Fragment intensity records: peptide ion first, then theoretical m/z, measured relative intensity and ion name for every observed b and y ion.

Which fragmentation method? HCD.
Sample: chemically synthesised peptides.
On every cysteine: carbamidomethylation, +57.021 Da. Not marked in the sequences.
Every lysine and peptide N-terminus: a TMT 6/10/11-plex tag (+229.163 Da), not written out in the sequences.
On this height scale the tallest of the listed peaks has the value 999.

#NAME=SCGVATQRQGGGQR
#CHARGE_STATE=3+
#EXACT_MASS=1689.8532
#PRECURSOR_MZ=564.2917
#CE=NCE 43
m/z        INTENSITY  annotation
175.119    959        y1
317.202    140        b1
360.199    100        y3
417.220    120        y4
443.734    80         y8^2
474.242    529        y5
477.233    210        b2
534.254    999        b3
545.287    140        b8^2
579.310    60         y11^2
602.300    529        y6
607.821    130        y12^2
609.317    80         b9^2
633.323    909        b4
687.836    240        y13^2
694.849    190        b12^2
704.360    609        b5
758.878    300        b13^2
805.408    180        b6
933.466    90         b7

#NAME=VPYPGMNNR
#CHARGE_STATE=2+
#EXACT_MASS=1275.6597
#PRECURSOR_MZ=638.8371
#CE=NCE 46
m/z        INTENSITY  annotation
175.119    999        y1
289.162    100        y2
329.239    859        b1
403.205    60         y3
426.291    100        b2
474.721    30         y8^2
534.245    60         y4
589.355    280        b3
591.267    150        y5
688.320    450        y6
743.429    120        b5
851.383    70         y7
948.436    450        y8

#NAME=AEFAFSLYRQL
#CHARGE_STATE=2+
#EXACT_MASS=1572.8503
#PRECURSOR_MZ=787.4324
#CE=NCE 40
m/z        INTENSITY  annotation
132.102    50         y1
260.160    110        y2
301.207    769        b1
346.708    60         y5^2
430.250    999        b2
577.318    699        b3
579.325    150        y4
648.355    979        b4
657.856    200        b9^2
692.409    210        y5
721.885    40         b10^2
779.441    130        y6
795.424    609        b5
882.456    689        b6
926.509    120        y7
995.540    180        b7
997.547    140        y8
1144.615   220        y9
1158.603   90         b8
1273.658   140        y10